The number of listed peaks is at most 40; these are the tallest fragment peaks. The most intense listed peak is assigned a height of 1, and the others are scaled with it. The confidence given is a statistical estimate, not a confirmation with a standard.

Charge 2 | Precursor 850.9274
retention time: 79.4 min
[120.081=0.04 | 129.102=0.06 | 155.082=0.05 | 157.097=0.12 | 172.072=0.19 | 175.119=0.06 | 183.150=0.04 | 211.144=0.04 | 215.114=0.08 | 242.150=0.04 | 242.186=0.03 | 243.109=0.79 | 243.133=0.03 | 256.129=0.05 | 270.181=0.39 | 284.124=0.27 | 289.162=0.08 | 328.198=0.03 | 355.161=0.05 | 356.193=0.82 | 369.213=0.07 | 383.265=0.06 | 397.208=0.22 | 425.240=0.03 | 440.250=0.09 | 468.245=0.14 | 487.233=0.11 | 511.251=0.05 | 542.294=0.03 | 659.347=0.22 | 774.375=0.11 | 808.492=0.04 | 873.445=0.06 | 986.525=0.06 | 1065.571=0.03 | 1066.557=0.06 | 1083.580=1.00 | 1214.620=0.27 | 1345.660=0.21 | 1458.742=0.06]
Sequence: [Acetyl]-EALMMPLVDQLENR
Confidence: very likely, 90%
Close rivals: nothing close
Molecular formula: C72H121N19O24S2
Species: Homo sapiens
Stretches of unproven order: E1-A2, Q10-E12
Assignments: y1 = 175.119, y2 = 289.162, y5 = 659.347, y6 = 774.375, y7 = 873.445, y8 = 986.525, y9 = 1083.580, y9(2+) = 542.294, y10 = 1214.620, y11 = 1345.660, y12 = 1458.742, y9-18 = 1065.571, y9-17 = 1066.557, internal-PLVD = 425.240

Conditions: The sample was taken from Homo sapiens. Fragmentation was done with HCD.